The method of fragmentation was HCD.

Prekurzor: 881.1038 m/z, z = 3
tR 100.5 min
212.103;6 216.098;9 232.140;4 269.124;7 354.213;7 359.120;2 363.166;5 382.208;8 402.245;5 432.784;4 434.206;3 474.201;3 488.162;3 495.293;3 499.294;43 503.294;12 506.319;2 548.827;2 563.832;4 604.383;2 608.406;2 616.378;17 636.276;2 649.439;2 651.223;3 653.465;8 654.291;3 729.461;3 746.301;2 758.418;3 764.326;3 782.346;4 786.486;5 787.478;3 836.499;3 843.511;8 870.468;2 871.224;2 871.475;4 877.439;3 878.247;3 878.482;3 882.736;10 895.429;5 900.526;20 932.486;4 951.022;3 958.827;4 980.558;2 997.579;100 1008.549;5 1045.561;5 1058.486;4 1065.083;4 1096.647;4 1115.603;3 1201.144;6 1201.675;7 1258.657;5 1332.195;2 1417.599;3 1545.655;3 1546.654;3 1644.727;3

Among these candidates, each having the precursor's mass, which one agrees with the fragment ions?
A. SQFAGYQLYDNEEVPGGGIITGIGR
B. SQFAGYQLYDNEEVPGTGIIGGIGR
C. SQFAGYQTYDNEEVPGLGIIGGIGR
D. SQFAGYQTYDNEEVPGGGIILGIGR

Answer: A (SQFAGYQLYDNEEVPGGGIITGIGR). Matched b and y ions per candidate: 21 for A, 17 for B, 7 for C and 7 for D.

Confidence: high
Peak annotations:
| m/z | ion |
|---|---|
| 212.10 | int(PGG) |
| 216.10 | b2 |
| 232.14 | y2 |
| 269.12 | int(PGGG) |
| 359.12 | int(DNE) |
| 363.17 | b3 |
| 382.21 | int(PGGGI) |
| 402.25 | y4 |
| 434.21 | b4 |
| 474.20 | b5-NH3 |
| 488.16 | int(DNEE) |
| 495.29 | int(PGGGII) |
| 499.29 | y11(2+) |
| 503.29 | y5 |
| 548.83 | y12(2+) |
| 616.38 | y6 |
| 636.28 | b6-H2O |
| 654.29 | b6 |
| 729.46 | y7 |
| 782.35 | b7 |
| 786.49 | y8 |
| 843.51 | y9 |
| 895.43 | b8 |
| 900.53 | y10 |
| 980.56 | y11-NH3 |
| 997.58 | y11 |
| 1058.49 | b9 |
| 1096.65 | y12 |
| 1545.66 | b13 |
| 1546.65 | b13 isotope |
| 1644.73 | b14 |